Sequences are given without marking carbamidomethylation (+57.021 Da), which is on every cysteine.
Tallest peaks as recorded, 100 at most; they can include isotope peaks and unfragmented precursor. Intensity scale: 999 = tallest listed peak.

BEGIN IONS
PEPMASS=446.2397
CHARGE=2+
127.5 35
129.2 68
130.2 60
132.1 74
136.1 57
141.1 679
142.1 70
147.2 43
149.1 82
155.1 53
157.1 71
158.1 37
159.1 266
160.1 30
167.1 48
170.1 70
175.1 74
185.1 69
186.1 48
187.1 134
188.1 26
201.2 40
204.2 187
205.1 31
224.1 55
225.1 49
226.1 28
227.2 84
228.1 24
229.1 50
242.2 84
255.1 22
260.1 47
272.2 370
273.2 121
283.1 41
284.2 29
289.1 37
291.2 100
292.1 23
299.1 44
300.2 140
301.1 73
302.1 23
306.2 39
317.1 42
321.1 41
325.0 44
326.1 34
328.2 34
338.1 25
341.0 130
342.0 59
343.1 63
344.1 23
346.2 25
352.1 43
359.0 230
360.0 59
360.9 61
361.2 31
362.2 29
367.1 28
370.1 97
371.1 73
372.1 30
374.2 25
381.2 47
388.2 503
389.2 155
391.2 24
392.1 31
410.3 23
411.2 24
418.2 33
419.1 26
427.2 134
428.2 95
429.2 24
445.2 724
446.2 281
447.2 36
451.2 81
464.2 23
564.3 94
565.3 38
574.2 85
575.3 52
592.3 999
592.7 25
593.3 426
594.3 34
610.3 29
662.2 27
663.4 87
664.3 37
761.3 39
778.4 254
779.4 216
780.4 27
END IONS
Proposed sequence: IWFGPSGK (99%)
Modified residues: none | Elemental formula: C44H62N10O10 | Theoretical neutral mass: 890.4650 Da | Mass error: -0.2 ppm | Share of listed intensity explained: 35% | Cleavages seen: 6 of 7 | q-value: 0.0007 | Stretches of unproven order: F3-G4
Peak identities: 147.2 y1, 159.1 imm W, 187.1 y2-NH3, 204.2 y2, 272.2 a2, 291.2 y3, 300.2 b2, 388.2 y4, 389.2 y4 isotope, 427.2 y5-H2O, 574.2 y6-H2O, 592.3 y6, 761.3 y7-NH3, 778.4 y7

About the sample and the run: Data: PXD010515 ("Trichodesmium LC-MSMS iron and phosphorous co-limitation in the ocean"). The material is from Trichodesmium erythraeum IMS101. Sample conditions: strain: IMS101. Proteolytic enzyme: trypsin. What were the spectra measured on? Orbitrap Fusion. Expect fragment mass errors of up to 0.5 m/z.